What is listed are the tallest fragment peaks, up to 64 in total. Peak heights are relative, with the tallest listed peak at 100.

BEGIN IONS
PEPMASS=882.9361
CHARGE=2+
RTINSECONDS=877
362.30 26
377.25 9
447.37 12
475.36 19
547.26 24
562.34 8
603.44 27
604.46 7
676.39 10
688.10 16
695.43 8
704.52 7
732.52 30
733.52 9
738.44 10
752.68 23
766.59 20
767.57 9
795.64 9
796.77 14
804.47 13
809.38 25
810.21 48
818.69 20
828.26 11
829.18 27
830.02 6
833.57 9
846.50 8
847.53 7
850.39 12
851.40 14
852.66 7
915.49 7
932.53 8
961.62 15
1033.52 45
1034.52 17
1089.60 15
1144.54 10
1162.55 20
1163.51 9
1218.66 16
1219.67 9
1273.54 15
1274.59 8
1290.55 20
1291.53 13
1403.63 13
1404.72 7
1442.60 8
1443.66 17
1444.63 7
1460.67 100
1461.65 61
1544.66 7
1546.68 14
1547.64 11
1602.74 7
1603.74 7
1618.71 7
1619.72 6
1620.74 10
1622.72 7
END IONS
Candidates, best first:
* (itraq8)-GLQETQQERENE, near certain
Modifications: an iTRAQ 8-plex tag on the N-terminus; Chemical formula: C64[13C]7H117N22[15N]O29; Calculated mass: 1763.8593 Da; Mass error: -0.9 ppm; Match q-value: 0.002; Precursor neutral mass: 1763.858 Da; Termini: one end was not made by the enzyme
Marked peaks:
547.26	y4+
676.39	y5+ +E
804.47	y6+ +Q
932.53	y7+ +Q
1033.52	y8+ +T
1162.55	y9+ +E
1290.55	y10+ +Q
1403.63	y11+ +L
362.30	b1+ +(itraq8)-G
475.36	b2+ +L
603.44	b3+ +Q
732.52	b4+ +E
833.57	b5+ +T
961.62	b6+ +Q
1089.60	b7+ +Q
1218.66	b8+ +E
688.10	b9++ +R
752.68	b10++ +E
915.49	y7-NH3+
1144.54	y9-H2O+
1273.54	y10-NH3+
447.37	a2+
704.52	a4+
604.46	b3+ isotope
733.52	b4+ isotope
1034.52	y8+ isotope
1163.51	y9+ isotope
1219.67	b8+ isotope
1274.59	y10-NH3+ isotope
1291.53	y10+ isotope
1404.72	y11+ isotope

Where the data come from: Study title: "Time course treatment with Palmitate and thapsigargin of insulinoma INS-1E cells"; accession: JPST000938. The biological source of the sample is Rattus rattus. The sample: material: INS-1E insulinoma cells; strain: INS-1E. The digestion used trypsin. Spectra were recorded on LTQ Orbitrap Velos using CID fragmentation. Expect fragment mass errors of up to 0.5 m/z.